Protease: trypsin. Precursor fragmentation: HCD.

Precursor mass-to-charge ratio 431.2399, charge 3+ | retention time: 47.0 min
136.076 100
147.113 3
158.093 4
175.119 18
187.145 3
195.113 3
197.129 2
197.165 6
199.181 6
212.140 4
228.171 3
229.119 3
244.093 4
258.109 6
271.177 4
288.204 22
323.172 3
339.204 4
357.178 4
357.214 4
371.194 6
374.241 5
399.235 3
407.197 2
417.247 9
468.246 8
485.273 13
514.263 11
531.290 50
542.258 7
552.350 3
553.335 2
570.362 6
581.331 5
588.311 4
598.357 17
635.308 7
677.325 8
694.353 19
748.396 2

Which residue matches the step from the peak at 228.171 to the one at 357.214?
The two peaks differ by 129.043; this matches glutamate (E), residue mass 129.043.

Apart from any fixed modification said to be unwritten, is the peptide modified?
No, nothing to report.

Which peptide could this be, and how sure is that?
KVEQLYNELR (firm, 99%)

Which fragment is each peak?
mz,ion
136.076,imm. Y
531.290,y4
288.204,y2
694.353,y5
175.119,y1
598.357,b5
485.273,b4
514.263,y4-NH3
417.247,y3
677.325,y5-NH3
570.362,a5
258.109,int(EQ)
371.194,int(EQL)
581.331,b5-NH3
158.093,y1-NH3
357.178,int(VEQ)
357.214,b3
339.204,b3-H2O
244.093,int(NE)
271.177,y2-NH3
399.235,y3-H2O
229.119,int(VE)
228.171,b2